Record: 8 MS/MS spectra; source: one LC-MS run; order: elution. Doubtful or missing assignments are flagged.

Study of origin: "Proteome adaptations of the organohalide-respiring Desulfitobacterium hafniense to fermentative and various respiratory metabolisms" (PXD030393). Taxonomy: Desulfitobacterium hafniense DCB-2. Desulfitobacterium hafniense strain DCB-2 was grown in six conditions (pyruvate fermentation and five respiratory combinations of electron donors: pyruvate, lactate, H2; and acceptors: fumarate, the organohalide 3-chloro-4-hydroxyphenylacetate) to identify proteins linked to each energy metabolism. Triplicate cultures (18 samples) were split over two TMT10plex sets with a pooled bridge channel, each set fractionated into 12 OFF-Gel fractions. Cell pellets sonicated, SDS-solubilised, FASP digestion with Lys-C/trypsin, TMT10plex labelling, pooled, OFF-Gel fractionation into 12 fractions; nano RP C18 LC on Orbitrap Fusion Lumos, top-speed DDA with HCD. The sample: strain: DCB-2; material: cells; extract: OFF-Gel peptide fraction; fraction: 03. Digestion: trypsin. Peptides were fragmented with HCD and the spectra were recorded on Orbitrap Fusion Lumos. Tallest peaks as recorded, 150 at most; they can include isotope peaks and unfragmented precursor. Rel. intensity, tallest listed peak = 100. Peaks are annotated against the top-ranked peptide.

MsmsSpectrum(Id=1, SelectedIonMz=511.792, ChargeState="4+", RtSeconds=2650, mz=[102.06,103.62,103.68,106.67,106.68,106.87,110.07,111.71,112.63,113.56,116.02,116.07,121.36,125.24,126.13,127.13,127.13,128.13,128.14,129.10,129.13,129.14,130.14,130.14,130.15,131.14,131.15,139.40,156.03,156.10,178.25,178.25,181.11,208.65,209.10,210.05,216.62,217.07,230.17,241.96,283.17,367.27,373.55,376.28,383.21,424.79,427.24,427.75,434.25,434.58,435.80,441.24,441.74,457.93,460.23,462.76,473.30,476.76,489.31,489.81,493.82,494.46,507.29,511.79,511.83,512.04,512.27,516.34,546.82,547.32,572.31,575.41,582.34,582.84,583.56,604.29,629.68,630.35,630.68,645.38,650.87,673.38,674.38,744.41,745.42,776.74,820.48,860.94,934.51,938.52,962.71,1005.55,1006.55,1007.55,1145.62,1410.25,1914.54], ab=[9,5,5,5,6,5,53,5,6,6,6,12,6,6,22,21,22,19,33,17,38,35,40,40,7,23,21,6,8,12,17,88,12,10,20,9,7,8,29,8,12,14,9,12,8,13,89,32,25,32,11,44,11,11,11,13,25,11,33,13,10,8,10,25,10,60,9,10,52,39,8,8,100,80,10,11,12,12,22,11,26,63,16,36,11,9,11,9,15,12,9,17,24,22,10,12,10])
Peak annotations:
376.28 → y1
367.27 → y2^2
424.79 → y3^2
489.31 → y4^2
546.82 → y5^2
582.34 → y6^2
650.87 → y7^2
434.25 → y7^3
457.93 → y8^3
473.30 → b2
673.38 → b4
744.41 → b5
441.24 → b6^2
476.76 → b7^2
934.51 → b7-H2O
516.34 → a3
645.38 → a4
507.29 → prec-H2O^4
511.79 → prec^4
181.11 → internal AH-CO
209.10 → internal AH
102.06 → imm. E
110.07 → imm. H
230.17 → intact tag
126.13 → reporter ion
127.13 → reporter ion
127.13 → reporter ion
128.13 → reporter ion
128.14 → reporter ion
129.13 → reporter ion
129.14 → reporter ion
130.14 → reporter ion
130.14 → reporter ion
130.15 → reporter ion
131.14 → reporter ion
131.15 → reporter ion
434.58 → y7^3 M+1
441.74 → b6^2 M+1
489.81 → y4^2 M+1
512.04 → prec^4 M+1
547.32 → y5^2 M+1
582.84 → y6^2 M+1
674.38 → b4 M+1
745.42 → b5 M+1
Interpretation: K[TMT6plex]DAEAHADEDK[TMT6plex]K[TMT6plex] (very high)
Theoretical neutral mass: 2043.1205 Da
Source protein: Chaperone protein DnaK (dnaK, B8FUN4)
Species: Desulfitobacterium hafniense

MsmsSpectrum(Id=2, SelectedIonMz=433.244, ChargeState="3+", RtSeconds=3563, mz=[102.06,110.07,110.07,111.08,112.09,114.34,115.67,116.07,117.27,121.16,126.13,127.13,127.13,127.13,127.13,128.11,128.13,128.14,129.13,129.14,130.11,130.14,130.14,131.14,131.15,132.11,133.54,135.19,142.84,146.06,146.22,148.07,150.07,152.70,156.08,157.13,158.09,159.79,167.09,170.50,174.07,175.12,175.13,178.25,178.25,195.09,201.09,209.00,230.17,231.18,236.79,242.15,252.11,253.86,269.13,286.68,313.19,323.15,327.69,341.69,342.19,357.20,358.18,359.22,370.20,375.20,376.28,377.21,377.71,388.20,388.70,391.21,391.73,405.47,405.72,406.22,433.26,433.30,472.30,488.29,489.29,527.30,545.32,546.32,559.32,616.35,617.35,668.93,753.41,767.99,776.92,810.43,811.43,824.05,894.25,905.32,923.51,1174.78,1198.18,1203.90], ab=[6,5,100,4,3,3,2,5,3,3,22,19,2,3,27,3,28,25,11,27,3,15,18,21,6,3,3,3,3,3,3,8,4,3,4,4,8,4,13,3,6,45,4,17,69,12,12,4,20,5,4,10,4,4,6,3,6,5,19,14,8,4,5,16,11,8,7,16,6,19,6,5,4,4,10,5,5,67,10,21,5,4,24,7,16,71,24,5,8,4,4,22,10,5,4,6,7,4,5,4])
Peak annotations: none
Interpretation: not identified

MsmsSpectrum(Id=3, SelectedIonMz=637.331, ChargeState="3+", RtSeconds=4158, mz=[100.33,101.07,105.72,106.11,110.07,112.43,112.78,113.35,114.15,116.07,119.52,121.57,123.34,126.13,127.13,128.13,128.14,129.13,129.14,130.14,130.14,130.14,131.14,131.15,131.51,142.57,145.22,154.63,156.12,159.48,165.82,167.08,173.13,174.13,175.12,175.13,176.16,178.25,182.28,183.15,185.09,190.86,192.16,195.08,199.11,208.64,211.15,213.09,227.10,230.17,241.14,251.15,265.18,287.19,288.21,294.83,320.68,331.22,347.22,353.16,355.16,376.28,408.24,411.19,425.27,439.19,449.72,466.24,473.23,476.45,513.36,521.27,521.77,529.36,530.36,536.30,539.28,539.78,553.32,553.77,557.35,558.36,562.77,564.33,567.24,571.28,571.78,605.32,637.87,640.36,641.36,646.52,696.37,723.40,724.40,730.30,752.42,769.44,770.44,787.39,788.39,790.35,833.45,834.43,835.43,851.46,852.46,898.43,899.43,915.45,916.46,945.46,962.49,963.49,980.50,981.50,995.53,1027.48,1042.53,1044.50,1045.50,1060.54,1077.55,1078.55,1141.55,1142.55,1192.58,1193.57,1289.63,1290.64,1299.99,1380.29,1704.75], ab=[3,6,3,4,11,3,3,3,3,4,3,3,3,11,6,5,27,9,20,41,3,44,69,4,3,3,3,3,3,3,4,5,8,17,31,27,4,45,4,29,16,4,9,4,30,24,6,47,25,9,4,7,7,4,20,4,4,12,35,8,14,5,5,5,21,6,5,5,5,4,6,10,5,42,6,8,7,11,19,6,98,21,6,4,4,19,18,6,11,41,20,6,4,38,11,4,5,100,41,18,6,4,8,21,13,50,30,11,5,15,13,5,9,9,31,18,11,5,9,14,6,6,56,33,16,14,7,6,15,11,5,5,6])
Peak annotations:
175.12 → y1
288.21 → y2
425.27 → y3
553.32 → y4
640.36 → y5
320.68 → y5^2
787.39 → y6
915.45 → y7
1044.50 → y8
1141.55 → y9
571.28 → y9^2
331.22 → b1
557.35 → b3
769.44 → b5
995.53 → b7
408.24 → y3-NH3
536.30 → y4-NH3
723.40 → y6-CH4SO
851.46 → y7-CH4SO
898.43 → y7-NH3
980.50 → y8-CH4SO
1027.48 → y8-NH3
1077.55 → y9-CH4SO
539.28 → y9-CH4SO^2
562.77 → y9-NH3^2
1192.58 → y10-CH4SO
1289.63 → y11-CH4SO
529.36 → a3
353.16 → internal SQH
355.16 → internal PEQ
439.19 → internal PDPE
466.24 → internal SQHI
567.24 → internal PDPEQ
101.07 → imm. Q
110.07 → imm. H
230.17 → intact tag
126.13 → reporter ion
127.13 → reporter ion
128.13 → reporter ion
128.14 → reporter ion
129.13 → reporter ion
129.14 → reporter ion
130.14 → reporter ion
130.14 → reporter ion
130.14 → reporter ion
131.14 → reporter ion
131.15 → reporter ion
530.36 → a3 M+1
558.36 → b3 M+1
571.78 → y9^2 M+1
641.36 → y5 M+1
724.40 → y6-CH4SO M+1
770.44 → b5 M+1
788.39 → y6 M+1
852.46 → y7-CH4SO M+1
899.43 → y7-NH3 M+1
916.46 → y7 M+1
981.50 → y8-CH4SO M+1
1045.50 → y8 M+1
1078.55 → y9-CH4SO M+1
1142.55 → y9 M+1
1290.64 → y11-CH4SO M+1
Interpretation: [TMT6plex]-TP[Oxidation]IPDPEQM[Oxidation]SQHIR (moderate)

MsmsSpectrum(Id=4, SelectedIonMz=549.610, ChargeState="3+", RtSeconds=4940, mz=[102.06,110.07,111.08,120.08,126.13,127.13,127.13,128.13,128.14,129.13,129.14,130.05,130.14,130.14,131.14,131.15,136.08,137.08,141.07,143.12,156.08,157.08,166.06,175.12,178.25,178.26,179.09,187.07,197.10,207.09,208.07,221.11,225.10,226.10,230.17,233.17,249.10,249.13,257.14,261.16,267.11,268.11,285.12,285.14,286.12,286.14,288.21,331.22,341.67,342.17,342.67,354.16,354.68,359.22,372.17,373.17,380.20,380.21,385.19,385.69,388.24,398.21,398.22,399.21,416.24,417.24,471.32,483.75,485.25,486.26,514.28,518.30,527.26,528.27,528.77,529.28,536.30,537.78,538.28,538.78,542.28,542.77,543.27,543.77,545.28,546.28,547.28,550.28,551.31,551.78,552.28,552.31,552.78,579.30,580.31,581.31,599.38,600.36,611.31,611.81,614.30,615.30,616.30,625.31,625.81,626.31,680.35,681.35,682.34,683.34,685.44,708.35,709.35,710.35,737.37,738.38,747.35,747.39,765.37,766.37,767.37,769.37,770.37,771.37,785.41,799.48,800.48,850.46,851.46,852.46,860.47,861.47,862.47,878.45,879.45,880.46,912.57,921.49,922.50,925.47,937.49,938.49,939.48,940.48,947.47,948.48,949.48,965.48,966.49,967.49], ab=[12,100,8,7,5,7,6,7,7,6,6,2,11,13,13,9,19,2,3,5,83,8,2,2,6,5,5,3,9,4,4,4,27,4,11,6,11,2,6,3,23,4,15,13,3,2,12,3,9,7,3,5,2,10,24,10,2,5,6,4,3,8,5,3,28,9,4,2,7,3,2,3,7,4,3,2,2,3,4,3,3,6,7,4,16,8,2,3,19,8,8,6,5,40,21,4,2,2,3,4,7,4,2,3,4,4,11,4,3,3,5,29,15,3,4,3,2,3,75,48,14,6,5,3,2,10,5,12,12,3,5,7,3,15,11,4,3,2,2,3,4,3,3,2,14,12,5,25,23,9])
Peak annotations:
156.08 → y1
285.12 → y2
398.21 → y3
545.28 → y4
682.34 → y5
341.67 → y5^2
769.37 → y6
385.19 → y6^2
939.48 → y8
359.22 → b1
416.24 → b2
579.30 → b3
708.35 → b4
765.37 → b5
878.45 → b6
965.48 → b7
551.78 → b8^2
625.31 → b9^2
267.11 → y2-H2O
380.20 → y3-H2O
527.26 → y4-H2O
398.22 → b2-H2O
747.35 → b5-H2O
947.47 → b7-H2O
542.77 → b8-H2O^2
737.37 → b11-H2O^2
331.22 → a1
388.24 → a2
551.31 → a3
680.35 → a4
850.46 → a6
937.49 → a7
187.07 → internal EG
197.10 → internal SH-CO
207.09 → internal SH-H2O
225.10 → internal SH
233.17 → internal FI-CO
257.14 → internal HF-CO
261.16 → internal FI
285.14 → internal HF
354.16 → internal SHF-H2O
372.17 → internal SHF
485.25 → internal ISHF
102.06 → imm. E
110.07 → imm. H
120.08 → imm. F
136.08 → imm. Y
230.17 → intact tag
126.13 → reporter ion
127.13 → reporter ion
127.13 → reporter ion
128.13 → reporter ion
128.14 → reporter ion
129.13 → reporter ion
129.14 → reporter ion
130.14 → reporter ion
130.14 → reporter ion
131.14 → reporter ion
131.15 → reporter ion
111.08 → imm. H M+1
137.08 → imm. Y M+1
157.08 → y1 M+1
226.10 → internal SH M+1
268.11 → y2-H2O M+1
286.12 → y2 M+1
286.14 → internal HF M+1
342.17 → y5^2 M+1
342.67 → y5^2 M+2
373.17 → internal SHF M+1
385.69 → y6^2 M+1
399.21 → y3 M+1
417.24 → b2 M+1
486.26 → internal ISHF M+1
528.27 → y4-H2O M+1
529.28 → y4-H2O M+2
543.27 → b8-H2O^2 M+1
543.77 → b8-H2O^2 M+2
546.28 → y4 M+1
547.28 → y4 M+2
552.28 → b8^2 M+1
552.31 → a3 M+1
552.78 → b8^2 M+2
580.31 → b3 M+1
581.31 → b3 M+2
625.81 → b9^2 M+1
626.31 → b9^2 M+2
681.35 → a4 M+1
683.34 → y5 M+1
709.35 → b4 M+1
710.35 → b4 M+2
766.37 → b5 M+1
767.37 → b5 M+2
770.37 → y6 M+1
771.37 → y6 M+2
851.46 → a6 M+1
852.46 → a6 M+2
879.45 → b6 M+1
880.46 → b6 M+2
938.49 → a7 M+1
948.48 → b7-H2O M+1
949.48 → b7-H2O M+2
966.49 → b7 M+1
967.49 → b7 M+2
Interpretation: [TMT6plex]-EGYEGISHFIEH (very high)
Theoretical neutral mass: 1645.7939 Da
Source protein: Peptidase M16 domain protein (Dhaf_3667, B8FQZ7)
Species: Desulfitobacterium hafniense

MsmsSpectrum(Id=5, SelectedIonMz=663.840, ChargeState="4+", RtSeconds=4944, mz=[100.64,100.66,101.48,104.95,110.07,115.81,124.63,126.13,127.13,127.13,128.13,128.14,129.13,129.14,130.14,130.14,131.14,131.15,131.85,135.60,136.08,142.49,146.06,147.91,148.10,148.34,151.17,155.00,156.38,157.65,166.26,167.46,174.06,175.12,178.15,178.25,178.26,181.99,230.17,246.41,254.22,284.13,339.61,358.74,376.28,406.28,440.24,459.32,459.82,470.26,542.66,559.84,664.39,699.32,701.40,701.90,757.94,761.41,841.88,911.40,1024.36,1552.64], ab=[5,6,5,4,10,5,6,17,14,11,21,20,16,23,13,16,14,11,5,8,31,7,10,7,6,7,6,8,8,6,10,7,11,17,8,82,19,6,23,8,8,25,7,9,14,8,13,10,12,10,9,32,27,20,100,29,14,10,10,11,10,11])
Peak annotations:
175.12 → y1
440.24 → y3
699.32 → y6
358.74 → b2^2
559.84 → b5^2
701.40 → b8^2
757.94 → b9^2
911.40 → y8-CH4SO
406.28 → b3-H2O^2
284.13 → internal PAD
110.07 → imm. H
136.08 → imm. Y
230.17 → intact tag
126.13 → reporter ion
127.13 → reporter ion
127.13 → reporter ion
128.13 → reporter ion
128.14 → reporter ion
129.13 → reporter ion
129.14 → reporter ion
130.14 → reporter ion
130.14 → reporter ion
131.14 → reporter ion
131.15 → reporter ion
701.90 → b8^2 M+1
Interpretation: [TMT6plex]-K[TMT6plex]ELAW[Dioxidation]PADLYM[Oxidation]EGSDQHR (low)

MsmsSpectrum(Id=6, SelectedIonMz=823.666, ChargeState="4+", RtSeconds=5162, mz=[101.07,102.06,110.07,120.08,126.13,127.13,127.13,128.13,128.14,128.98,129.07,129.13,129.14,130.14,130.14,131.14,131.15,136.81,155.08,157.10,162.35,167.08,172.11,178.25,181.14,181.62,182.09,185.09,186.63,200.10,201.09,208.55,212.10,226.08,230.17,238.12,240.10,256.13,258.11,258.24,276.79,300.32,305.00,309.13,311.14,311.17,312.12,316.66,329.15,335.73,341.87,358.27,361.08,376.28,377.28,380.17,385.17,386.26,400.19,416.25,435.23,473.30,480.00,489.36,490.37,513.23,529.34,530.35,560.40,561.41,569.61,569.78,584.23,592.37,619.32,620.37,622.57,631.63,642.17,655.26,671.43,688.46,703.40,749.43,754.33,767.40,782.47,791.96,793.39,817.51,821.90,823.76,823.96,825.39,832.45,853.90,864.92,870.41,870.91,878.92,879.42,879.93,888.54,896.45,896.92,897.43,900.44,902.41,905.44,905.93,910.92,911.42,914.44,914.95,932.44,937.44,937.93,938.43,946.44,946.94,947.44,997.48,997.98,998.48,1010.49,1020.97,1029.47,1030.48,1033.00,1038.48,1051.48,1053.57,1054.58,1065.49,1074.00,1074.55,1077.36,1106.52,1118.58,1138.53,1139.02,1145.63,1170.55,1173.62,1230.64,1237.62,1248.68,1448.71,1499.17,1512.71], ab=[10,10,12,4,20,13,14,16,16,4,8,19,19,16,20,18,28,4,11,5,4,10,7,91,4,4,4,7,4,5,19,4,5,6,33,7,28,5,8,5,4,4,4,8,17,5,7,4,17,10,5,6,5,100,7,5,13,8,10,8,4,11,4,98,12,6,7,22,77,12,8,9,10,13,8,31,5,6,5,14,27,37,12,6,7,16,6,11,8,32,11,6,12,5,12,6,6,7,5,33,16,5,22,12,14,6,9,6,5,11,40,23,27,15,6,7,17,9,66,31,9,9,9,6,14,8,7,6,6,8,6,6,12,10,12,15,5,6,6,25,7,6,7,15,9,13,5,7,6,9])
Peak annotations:
376.28 → y1
489.36 → y2
560.40 → y3
688.46 → y4
817.51 → y5
888.54 → y6
1145.63 → y8
386.26 → b2
473.30 → b3
620.37 → b4
767.40 → b5
896.45 → b6
1010.49 → b7
1237.62 → b9
1512.71 → b11
825.39 → b12^2
853.90 → b13^2
910.92 → b14^2
946.44 → b15^2
1038.48 → b17^2
1074.00 → b18^2
671.43 → y4-NH3
703.40 → b5-CH4SO
832.45 → b6-CH4SO
1074.55 → b8-CH4SO
1173.62 → b9-CH4SO
1230.64 → b10-CH4SO
1448.71 → b11-CH4SO
902.41 → b14-NH3^2
937.44 → b15-H2O^2
937.93 → b15-NH3^2
1029.47 → b17-H2O^2
1065.49 → b18-NH3^2
358.27 → a2
592.37 → a4
157.10 → internal VG
167.08 → internal PS-H2O
172.11 → internal QA-CO
185.09 → internal PS
200.10 → internal QA
201.09 → internal AE
238.12 → internal APS-H2O
240.10 → internal EQ-H2O
256.13 → internal APS
258.11 → internal EQ
309.13 → internal HGN
311.14 → internal AEQ-H2O
329.15 → internal AEQ
380.17 → internal HGNA
385.17 → internal PSAE
400.19 → internal AEQA
513.23 → internal PSAEQ
101.07 → imm. Q
102.06 → imm. E
110.07 → imm. H
120.08 → imm. F
230.17 → intact tag
126.13 → reporter ion
127.13 → reporter ion
127.13 → reporter ion
128.13 → reporter ion
128.14 → reporter ion
129.13 → reporter ion
129.14 → reporter ion
130.14 → reporter ion
130.14 → reporter ion
131.14 → reporter ion
131.15 → reporter ion
377.28 → y1 M+1
490.37 → y2 M+1
561.41 → y3 M+1
911.42 → b14^2 M+1
938.43 → b15-NH3^2 M+1
946.94 → b15^2 M+1
947.44 → b15^2 M+2
Interpretation: [TMT6plex]-GVSFM[Oxidation]ENQVGW[Dioxidation]HGNAPSAEQAEQALK[TMT6plex] (high)
Theoretical neutral mass: 3290.6032 Da
Source protein: Transketolase domain protein (Dhaf_4745, B8FYY8)
Species: Desulfitobacterium hafniense

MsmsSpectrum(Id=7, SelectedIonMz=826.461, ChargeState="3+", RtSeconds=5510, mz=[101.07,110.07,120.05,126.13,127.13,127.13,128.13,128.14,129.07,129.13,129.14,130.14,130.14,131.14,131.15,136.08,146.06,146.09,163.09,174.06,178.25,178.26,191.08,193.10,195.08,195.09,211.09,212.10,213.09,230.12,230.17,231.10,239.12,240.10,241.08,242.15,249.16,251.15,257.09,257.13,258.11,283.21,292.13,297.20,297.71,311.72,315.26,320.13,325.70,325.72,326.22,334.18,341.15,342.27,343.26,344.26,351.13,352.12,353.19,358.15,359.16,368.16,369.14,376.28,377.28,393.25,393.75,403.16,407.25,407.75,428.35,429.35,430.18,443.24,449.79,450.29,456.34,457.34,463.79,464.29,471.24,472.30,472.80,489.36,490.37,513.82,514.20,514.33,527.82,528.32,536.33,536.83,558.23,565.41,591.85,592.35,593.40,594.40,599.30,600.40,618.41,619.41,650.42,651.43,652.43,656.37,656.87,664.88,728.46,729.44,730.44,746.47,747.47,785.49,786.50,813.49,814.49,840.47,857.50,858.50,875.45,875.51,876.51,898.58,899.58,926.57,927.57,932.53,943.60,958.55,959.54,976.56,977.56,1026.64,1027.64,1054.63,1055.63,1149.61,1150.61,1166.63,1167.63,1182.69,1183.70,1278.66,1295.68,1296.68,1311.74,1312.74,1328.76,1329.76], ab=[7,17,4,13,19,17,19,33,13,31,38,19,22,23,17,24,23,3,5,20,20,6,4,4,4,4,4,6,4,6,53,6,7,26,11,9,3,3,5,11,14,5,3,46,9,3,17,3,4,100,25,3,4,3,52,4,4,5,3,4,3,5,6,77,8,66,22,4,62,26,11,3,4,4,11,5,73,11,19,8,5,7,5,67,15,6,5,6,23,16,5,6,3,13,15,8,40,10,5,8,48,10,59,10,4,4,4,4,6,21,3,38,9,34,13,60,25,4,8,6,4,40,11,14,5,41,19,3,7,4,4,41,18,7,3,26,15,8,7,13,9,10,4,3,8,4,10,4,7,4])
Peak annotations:
376.28 → y1
489.36 → y2
618.41 → y3
746.47 → y4
875.51 → y5
976.56 → y6
1166.63 → y7
1295.68 → y8
343.26 → b1
456.34 → b2
593.40 → b3
297.20 → b3^2
650.42 → b4
325.72 → b4^2
813.49 → b5
407.25 → b5^2
926.57 → b6
463.79 → b6^2
1054.63 → b7
527.82 → b7^2
1182.69 → b8
591.85 → b8^2
1311.74 → b9
656.37 → b9^2
600.40 → y3-H2O
728.46 → y4-H2O
729.44 → y4-NH3
857.50 → y5-H2O
958.55 → y6-H2O
959.54 → y6-NH3
1149.61 → y7-NH3
1278.66 → y8-NH3
315.26 → a1
428.35 → a2
565.41 → a3
785.49 → a5
898.58 → a6
1026.64 → a7
195.09 → internal HG
213.09 → internal TE-H2O
230.12 → internal QE-CO
231.10 → internal TE
240.10 → internal QE-H2O
242.15 → internal LQ
251.15 → internal IH
257.13 → internal QQ
258.11 → internal QE
292.13 → internal W[Trp->Kynurenin]T
320.13 → internal EW[Trp->Kynurenin]
334.18 → internal GYL
341.15 → internal TEQ-H2O
358.15 → internal HGY
359.16 → internal TEQ
471.24 → internal IHGY
101.07 → imm. Q
110.07 → imm. H
136.08 → imm. Y
230.17 → intact tag
126.13 → reporter ion
127.13 → reporter ion
127.13 → reporter ion
128.13 → reporter ion
128.14 → reporter ion
129.13 → reporter ion
129.14 → reporter ion
130.14 → reporter ion
130.14 → reporter ion
131.14 → reporter ion
131.15 → reporter ion
297.71 → b3^2 M+1
326.22 → b4^2 M+1
344.26 → b1 M+1
377.28 → y1 M+1
407.75 → b5^2 M+1
429.35 → a2 M+1
457.34 → b2 M+1
464.29 → b6^2 M+1
490.37 → y2 M+1
528.32 → b7^2 M+1
592.35 → b8^2 M+1
594.40 → b3 M+1
619.41 → y3 M+1
651.43 → b4 M+1
652.43 → b4 M+2
656.87 → b9^2 M+1
730.44 → y4-NH3 M+1
747.47 → y4 M+1
786.50 → a5 M+1
814.49 → b5 M+1
858.50 → y5-H2O M+1
876.51 → y5 M+1
899.58 → a6 M+1
927.57 → b6 M+1
977.56 → y6 M+1
1027.64 → a7 M+1
1055.63 → b7 M+1
1150.61 → y7-NH3 M+1
1167.63 → y7 M+1
1183.70 → b8 M+1
1296.68 → y8 M+1
1312.74 → b9 M+1
Interpretation: [TMT6plex]-IIHGYLQQEW[Trp->Kynurenin]TEQELK[TMT6plex] (high)
Theoretical neutral mass: 2476.3368 Da
Source protein: Precorrin-8X methylmutase CbiC/CobH (Dhaf_1303, B8G241)
Species: Desulfitobacterium hafniense

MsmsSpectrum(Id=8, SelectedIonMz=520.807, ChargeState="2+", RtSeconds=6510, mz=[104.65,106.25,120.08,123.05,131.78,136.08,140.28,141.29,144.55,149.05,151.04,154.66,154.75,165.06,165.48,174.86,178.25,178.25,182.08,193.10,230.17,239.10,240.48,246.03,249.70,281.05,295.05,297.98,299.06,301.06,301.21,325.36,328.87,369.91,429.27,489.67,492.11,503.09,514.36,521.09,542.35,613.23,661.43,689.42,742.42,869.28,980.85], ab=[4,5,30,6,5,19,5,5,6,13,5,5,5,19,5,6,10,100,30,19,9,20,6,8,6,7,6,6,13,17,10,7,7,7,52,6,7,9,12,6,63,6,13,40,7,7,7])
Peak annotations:
182.08 → y1
239.10 → y2
301.21 → b1
429.27 → b2
542.35 → b3
689.42 → b4
514.36 → a3
661.43 → a4
120.08 → imm. F
136.08 → imm. Y
230.17 → intact tag
Interpretation: [TMT6plex]-AQLFIGY (very high)
Theoretical neutral mass: 1039.5905 Da
Source protein: Uncharacterized protein (Dhaf_2184, B8FSK7)
Species: Desulfitobacterium hafniense